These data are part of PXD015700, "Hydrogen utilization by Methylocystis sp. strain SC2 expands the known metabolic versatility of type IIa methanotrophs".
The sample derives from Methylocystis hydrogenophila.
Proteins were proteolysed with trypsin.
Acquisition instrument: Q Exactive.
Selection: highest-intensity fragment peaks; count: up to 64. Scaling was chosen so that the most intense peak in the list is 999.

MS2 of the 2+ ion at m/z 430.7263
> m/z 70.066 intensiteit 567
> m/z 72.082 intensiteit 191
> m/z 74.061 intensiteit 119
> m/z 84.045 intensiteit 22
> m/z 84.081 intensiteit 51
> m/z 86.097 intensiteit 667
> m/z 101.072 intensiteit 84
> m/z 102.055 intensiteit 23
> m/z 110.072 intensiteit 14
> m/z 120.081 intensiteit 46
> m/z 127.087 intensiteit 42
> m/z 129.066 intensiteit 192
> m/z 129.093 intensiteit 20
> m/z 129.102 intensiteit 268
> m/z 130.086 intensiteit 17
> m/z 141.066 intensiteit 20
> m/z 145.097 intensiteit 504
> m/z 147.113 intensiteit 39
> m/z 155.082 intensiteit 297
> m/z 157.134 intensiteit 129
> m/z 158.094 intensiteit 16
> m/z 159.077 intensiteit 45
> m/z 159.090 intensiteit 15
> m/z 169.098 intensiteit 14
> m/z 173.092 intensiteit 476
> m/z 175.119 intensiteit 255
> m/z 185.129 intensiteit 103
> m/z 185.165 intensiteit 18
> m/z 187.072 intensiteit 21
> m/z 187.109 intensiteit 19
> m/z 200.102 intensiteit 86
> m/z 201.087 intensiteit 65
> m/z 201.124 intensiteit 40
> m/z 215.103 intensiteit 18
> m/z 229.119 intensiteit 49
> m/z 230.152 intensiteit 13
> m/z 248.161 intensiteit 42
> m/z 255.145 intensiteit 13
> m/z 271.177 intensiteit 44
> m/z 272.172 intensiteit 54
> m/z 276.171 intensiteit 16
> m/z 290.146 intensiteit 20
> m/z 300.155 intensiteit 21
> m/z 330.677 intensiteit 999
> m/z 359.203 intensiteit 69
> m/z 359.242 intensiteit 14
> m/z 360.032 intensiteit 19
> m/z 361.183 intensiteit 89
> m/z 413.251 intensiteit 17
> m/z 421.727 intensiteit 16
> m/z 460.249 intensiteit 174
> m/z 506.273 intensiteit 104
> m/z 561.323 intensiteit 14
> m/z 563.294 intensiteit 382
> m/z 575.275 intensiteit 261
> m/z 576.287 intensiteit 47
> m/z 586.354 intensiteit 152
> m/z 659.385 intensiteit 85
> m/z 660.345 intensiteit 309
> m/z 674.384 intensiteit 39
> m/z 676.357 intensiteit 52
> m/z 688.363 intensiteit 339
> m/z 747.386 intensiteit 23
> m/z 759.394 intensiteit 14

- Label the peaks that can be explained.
  175.119 -> y1, 290.146 -> y2, 361.183 -> y3, 460.249 -> y4, 575.275 -> y5, 688.363 -> y6, 759.394 -> y7, 173.092 -> b2, 158.094 -> y1-NH3, 155.082 -> b2-H2O, 74.061 -> a1, 145.097 -> a2, 421.727 -> precursor-H2O²⁺, 157.134 -> AL-CO internal, 159.077 -> AD-CO internal, 185.129 -> AL internal, 187.072 -> AD internal, 187.109 -> DV-CO internal, 201.124 -> LD-CO internal, 215.103 -> DV internal, 229.119 -> LD internal, 300.155 -> ALD internal, 72.082 -> immonium V, 86.097 -> immonium L/I

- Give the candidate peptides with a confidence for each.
  TALDVADR
Reliability: 99%

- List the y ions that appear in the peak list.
  y1, y2, y3, y4, y5, y6 and y7.

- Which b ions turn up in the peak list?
  b2.

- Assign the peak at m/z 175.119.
  The peak at m/z 175.119 is y1: the last residue (R), charge 1+.